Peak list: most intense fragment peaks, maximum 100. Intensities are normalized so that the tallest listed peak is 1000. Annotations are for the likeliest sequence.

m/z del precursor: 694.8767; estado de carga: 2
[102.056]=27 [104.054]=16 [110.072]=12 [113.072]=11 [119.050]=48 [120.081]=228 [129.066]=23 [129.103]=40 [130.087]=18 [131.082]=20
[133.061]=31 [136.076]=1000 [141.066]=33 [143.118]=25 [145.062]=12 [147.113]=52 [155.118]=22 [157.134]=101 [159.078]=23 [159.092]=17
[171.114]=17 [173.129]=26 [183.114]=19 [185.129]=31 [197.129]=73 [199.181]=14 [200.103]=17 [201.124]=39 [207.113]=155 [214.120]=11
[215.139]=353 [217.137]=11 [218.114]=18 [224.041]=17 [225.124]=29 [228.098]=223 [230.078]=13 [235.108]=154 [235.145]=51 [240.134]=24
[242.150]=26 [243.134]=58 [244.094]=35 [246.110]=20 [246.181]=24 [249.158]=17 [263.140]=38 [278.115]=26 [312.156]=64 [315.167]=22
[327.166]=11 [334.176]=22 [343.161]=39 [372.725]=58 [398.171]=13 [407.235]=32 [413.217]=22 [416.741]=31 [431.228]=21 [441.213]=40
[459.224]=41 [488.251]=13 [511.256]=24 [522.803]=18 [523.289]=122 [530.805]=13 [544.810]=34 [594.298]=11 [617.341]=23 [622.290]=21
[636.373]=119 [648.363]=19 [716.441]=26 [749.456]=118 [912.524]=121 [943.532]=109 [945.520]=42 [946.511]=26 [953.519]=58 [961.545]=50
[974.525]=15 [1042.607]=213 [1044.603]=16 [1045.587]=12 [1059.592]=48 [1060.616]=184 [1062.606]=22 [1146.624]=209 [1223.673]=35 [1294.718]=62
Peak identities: 147.11 -> y(1)+, 246.18 -> y(2)+, 523.29 -> y(5)+, 636.37 -> y(6)+, 749.46 -> y(7)+, 912.52 -> y(8)+, 1059.59 -> y(9)+, 1146.62 -> y(10)+, 243.13 -> b(2)+, 129.10 -> y(1)-H2O+, 130.09 -> y(1)-NH3+, 225.12 -> b(2)-H2O+, 312.16 -> b(3)-H2O+, 459.22 -> b(4)-H2O+, 622.29 -> b(5)-H2O+, 102.06 -> a(1)+, 215.14 -> a(2)+, 143.12 -> int LG-CO, 171.11 -> int LG, 173.13 -> int IS-CO, 183.11 -> int IS-H2O, 201.12 -> int IS, 207.11 -> int SF-CO, 235.11 -> int SF, 235.15 -> int YV-CO, 263.14 -> int YV, 278.12 -> int GGY, 398.17 -> int SFY, 511.26 -> int ISFY, 120.08 -> imm(F), 136.08 -> imm(Y)
Peptide matches: {"EISFYLLGGYVK": 0.99}
Monoisotopic mass: 1387.7388 Da
Precursor error: +0.1 ppm
Matched intensity: 60%
Backbone bonds with an ion: 8 of 11
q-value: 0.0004

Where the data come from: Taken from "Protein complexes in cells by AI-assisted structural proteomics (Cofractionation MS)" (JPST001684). This sample is of Bacillus subtilis subsp. subtilis str. 168 origin. Experimental condition: strain: 168. Protease: trypsin. MS used: Q Exactive.